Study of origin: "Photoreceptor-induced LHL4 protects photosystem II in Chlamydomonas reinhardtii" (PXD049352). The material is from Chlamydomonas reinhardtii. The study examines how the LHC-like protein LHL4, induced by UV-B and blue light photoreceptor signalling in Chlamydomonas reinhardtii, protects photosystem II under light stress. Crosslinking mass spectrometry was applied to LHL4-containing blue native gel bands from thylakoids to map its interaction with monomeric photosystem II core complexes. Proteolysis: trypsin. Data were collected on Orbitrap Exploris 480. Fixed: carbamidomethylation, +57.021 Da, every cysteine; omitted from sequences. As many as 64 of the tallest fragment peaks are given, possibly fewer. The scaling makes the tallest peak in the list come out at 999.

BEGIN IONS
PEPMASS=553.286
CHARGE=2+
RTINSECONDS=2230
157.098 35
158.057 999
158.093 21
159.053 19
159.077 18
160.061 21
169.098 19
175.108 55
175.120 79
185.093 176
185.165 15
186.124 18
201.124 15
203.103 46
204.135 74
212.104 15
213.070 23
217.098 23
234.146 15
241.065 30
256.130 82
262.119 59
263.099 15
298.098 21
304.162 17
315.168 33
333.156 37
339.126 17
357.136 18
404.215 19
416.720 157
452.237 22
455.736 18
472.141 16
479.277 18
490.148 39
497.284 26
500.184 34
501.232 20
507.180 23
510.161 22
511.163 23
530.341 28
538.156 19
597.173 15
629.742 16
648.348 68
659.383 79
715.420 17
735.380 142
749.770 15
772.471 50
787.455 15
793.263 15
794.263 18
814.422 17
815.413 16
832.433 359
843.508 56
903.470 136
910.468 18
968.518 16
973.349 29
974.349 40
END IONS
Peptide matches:
* TTAPSSTVWR (prob. 0.99)
Elemental formula: C48H76N14O16
Calculated monoisotopic mass: 1104.5564 Da
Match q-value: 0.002
Protein match: Uncharacterized protein (CHLRE_01g010400v5, A8HP72)
Location: 79-88
Species: Chlamydomonas reinhardtii
Precursor neutral mass: 1104.557 Da
What each peak is: y7 832.433; b2-H2O 185.093; y7++ 416.720; y6 735.380; y8 903.470; b3-H2O 256.130; y1 175.120; y5 648.348; a2 175.108; b2 203.103; y8++ 452.237; y1-NH3 158.093; y7-H2O 814.422; y7-NH3 815.413